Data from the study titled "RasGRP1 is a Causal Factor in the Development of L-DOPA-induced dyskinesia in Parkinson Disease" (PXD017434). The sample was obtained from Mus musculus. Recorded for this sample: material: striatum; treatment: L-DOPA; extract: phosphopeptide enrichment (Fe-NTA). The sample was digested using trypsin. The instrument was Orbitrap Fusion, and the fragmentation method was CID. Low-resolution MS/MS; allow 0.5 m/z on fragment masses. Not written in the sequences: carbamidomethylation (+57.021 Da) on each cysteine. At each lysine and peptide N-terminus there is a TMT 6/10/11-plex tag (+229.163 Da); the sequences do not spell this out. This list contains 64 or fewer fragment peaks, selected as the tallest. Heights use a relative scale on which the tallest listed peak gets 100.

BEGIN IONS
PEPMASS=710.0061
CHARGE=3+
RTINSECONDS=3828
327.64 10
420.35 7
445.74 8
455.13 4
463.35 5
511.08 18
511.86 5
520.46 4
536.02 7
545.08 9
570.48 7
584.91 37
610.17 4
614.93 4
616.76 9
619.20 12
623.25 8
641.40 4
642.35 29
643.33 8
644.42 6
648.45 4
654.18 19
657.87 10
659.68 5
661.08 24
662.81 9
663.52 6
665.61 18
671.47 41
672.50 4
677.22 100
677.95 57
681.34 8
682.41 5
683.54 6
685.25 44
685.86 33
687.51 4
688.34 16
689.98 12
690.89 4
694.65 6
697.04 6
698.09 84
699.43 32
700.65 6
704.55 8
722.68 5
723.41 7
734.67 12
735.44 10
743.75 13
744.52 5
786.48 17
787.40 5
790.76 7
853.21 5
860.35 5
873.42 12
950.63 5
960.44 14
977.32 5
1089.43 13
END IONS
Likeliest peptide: RAS[+79.9663]QSSLESSSGPPCIR
Probability: 0.50
Competing matches: RASQS[+79.9663]SLESSSGPPCIR (confidence 0.30); RASQSS[+79.9663]LESSSGPPCIR (confidence 0.20)
The fragments leave the site open.
Matched peaks under the best match: 642.35 y5; 699.43 y6; 786.48 y7; 873.42 y8; 960.44 y9; 1089.43 y10; 420.35 b5^2; 584.91 b8^2; 681.34 y6-H2O; 327.64 b4-H3PO4^2; 536.02 b8-H3PO4^2; 619.20 b9-H2O^2; 662.81 b10-H2O^2; 677.22 prec-H3PO4^3; 643.33 y5 13C